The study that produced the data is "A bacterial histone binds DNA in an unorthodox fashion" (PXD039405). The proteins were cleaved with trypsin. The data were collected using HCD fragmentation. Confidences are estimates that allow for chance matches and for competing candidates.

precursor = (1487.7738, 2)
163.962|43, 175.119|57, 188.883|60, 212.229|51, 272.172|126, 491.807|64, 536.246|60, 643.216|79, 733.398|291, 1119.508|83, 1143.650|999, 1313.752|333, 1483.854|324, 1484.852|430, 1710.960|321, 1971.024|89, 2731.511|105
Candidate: IAQEVEDGYC(+57.02)VNLGIGIPTLVANYIPR, very likely
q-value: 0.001
Source protein: Succinyl-CoA--3-ketoacid-CoA transferase (B9G79_08660, A0A1Z3N896)
Location: 12-38
Organism: Bdellovibrio bacteriovorus
Order taken from the database: I1-V11, N12-L13, G14-I15, G16-I17, P18-V21, A22-I25
Peak labels:
  175.119 y1
  272.172 y2
  733.398 y6
  1143.650 y10
  1313.752 y12
  1483.854 y14
  1484.852 y14 M+1
  1710.960 y16